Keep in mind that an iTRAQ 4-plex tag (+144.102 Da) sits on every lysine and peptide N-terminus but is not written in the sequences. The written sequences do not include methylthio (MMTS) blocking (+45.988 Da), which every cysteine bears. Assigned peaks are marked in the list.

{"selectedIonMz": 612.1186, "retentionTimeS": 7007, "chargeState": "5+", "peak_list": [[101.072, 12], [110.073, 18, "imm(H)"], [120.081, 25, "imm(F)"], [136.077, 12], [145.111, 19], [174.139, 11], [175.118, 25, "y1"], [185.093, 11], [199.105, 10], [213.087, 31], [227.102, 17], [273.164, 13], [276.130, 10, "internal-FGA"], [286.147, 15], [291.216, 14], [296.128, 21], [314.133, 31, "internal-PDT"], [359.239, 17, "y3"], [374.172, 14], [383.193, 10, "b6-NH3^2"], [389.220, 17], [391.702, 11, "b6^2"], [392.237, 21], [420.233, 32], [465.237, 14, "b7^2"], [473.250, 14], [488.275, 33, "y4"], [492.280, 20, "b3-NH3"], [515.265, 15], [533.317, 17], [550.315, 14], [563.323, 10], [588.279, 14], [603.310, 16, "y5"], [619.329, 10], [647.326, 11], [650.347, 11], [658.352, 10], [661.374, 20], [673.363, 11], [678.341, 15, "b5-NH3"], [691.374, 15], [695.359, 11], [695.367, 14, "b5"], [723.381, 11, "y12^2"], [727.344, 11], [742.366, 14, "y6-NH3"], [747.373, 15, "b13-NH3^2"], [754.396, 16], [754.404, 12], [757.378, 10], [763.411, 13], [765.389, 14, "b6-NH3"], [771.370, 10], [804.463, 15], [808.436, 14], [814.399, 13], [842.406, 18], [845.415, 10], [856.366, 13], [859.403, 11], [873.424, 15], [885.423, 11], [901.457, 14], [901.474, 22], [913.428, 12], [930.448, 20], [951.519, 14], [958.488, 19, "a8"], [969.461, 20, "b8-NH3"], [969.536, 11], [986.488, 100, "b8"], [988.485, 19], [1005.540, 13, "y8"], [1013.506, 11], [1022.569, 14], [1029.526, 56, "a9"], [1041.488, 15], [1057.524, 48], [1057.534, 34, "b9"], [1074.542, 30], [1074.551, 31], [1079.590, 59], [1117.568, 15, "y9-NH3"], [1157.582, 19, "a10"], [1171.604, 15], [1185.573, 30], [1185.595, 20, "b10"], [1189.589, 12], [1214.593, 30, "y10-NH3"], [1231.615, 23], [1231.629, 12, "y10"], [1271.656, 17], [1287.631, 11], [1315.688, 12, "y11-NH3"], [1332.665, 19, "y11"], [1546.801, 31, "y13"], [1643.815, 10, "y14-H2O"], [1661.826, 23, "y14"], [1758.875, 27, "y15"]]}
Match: AHRGESFGAQIPDTITPEFVRDEIAR - 0.99
PTMs: only the fixed ones | Formula: C131[13C]3H210N39[15N]O42 | Explained intensity: 42% | Cleavages seen: 17 of 25 | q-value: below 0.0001 | From protein: Phosphomethylpyrimidine synthase (thiC, B5EQ61) | Observed mass: 3055.557 Da

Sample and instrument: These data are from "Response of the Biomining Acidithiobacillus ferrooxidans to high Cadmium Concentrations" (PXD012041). The specimen is from Acidithiobacillus ferrooxidans ATCC 53993. Conditions of this sample: strain: ATCC 53993; material: cells; itraq mix: control (114), adapted to 100 mM CdSO4 (115), 60 min shock in 75 mM CdSO4 (116). Proteins were subjected to digestion with trypsin. Acquired on TripleTOF 5600.